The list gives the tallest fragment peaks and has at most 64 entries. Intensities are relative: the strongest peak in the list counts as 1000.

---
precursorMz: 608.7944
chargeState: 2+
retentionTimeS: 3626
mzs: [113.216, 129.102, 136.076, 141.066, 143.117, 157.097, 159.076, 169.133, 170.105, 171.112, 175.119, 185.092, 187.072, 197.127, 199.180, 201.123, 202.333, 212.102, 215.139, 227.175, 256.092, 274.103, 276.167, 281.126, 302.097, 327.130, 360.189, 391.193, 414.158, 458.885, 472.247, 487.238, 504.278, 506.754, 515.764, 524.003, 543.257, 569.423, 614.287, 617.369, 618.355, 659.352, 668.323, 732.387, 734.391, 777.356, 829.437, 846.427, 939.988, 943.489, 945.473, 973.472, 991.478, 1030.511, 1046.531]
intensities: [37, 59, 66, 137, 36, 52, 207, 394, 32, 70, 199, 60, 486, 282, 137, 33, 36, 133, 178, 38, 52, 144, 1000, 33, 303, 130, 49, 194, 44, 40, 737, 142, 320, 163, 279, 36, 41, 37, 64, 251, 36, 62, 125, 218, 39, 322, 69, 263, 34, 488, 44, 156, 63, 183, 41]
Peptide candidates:
1. GESPNDLLDTR: 99%
Chemical formula: C49H81N15O21
Matched intensity: 66%
Bonds covered: 9 of 10
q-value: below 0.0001
Fragment assignments:
int SP-28: 157.097
a2: 159.076
y1: 175.119
int SP: 185.092
b2: 187.072
int LL-28: 199.180
int PN: 212.102
int LL: 227.175
b3-18: 256.092
b3: 274.103
y2: 276.167
int PND: 327.130
y3: 391.193
y8^2+: 472.247
y4: 504.278
y9-18^2+: 506.754
y9^2+: 515.764
y5: 617.369
int PNDLLD: 668.323
y6: 732.387
y7: 846.427
y8: 943.489
y9: 1030.511

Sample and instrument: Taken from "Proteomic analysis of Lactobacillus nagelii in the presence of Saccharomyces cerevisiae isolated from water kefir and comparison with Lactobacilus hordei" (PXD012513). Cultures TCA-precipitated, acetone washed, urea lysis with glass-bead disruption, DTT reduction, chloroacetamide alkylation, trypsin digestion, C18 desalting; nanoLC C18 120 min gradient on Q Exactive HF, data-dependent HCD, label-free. Conditions of this sample: organism: Liquorilactobacillus hordei; strain: TMW 1.1822; material: whole culture cells; treatment: none (single culture); time: 10 hour; medium: water kefir medium. Protease for the digest: trypsin. How were the spectra acquired? On Q Exactive HF, using HCD.